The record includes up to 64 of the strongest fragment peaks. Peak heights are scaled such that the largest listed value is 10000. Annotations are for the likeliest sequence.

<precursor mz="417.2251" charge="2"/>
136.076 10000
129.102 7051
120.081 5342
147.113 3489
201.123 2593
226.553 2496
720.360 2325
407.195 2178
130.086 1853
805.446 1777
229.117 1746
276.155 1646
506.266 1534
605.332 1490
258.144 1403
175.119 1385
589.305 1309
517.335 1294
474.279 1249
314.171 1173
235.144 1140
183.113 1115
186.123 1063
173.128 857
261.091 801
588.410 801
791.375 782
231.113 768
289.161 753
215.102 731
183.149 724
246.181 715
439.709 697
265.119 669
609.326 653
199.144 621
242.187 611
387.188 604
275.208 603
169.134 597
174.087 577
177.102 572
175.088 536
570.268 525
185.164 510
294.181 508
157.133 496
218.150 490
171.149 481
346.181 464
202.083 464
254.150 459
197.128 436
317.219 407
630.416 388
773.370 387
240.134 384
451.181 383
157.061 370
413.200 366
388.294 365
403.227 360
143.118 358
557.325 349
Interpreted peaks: 129.102 -> y1-H2O, 147.113 -> y1, 201.123 -> a2, 720.360 -> y6, 407.195 -> y3, 130.086 -> y1-NH3, 229.117 -> b2, 276.155 -> y2, 506.266 -> y4, 605.332 -> y5, 258.144 -> y2-H2O, 314.171 -> DVV internal
Putative peptide: LDVVMEK
Posterior probability: 50%
Other contenders: IDVVMEK (prob. 50%)
Leucine and isoleucine cannot be told apart here.
Measured neutral mass: 832.436 Da

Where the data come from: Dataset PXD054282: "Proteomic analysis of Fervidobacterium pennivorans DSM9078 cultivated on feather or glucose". Organism(s): Fervidobacterium pennivorans DSM 9078. The sample was digested using trypsin. Note that the instrument was Orbitrap Exploris 480.